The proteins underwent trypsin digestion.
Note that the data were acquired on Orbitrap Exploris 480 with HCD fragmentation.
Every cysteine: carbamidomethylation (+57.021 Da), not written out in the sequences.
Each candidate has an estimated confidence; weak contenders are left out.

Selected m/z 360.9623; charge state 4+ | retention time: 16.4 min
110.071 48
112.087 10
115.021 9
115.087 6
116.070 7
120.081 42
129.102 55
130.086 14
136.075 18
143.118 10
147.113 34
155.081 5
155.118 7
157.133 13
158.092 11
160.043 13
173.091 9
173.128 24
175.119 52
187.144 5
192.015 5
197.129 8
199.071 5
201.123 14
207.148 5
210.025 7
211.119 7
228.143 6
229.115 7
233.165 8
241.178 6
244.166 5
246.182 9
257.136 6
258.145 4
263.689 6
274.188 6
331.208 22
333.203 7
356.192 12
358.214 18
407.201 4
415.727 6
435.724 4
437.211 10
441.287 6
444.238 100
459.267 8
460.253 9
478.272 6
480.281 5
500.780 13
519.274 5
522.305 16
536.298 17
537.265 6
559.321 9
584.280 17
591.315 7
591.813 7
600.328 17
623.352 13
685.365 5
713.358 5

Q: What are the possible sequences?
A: IKQALGDRVEGVR (confident, 99%)

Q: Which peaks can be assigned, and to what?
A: 175.119 -> y1 +R, 274.188 -> y2 +V, 331.208 -> y3 +G, 460.253 -> y4 +E, 559.321 -> y5 +V, 358.214 -> y6++ +R, 415.727 -> y7++ +D, 444.238 -> y8++ +G, 500.780 -> y9++ +L, 536.298 -> y10++ +A, 600.328 -> y11++ +Q, 441.287 -> b4, 158.092 -> y1-NH3, 435.724 -> y8-NH3++, 591.813 -> y11-NH3++, 112.087 -> immonium R-NH3

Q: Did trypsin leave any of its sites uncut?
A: missed=2; after K2 and R8.

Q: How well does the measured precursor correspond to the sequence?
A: The theoretical value, m/z 360.9625, yields a relative error of -0.5 ppm.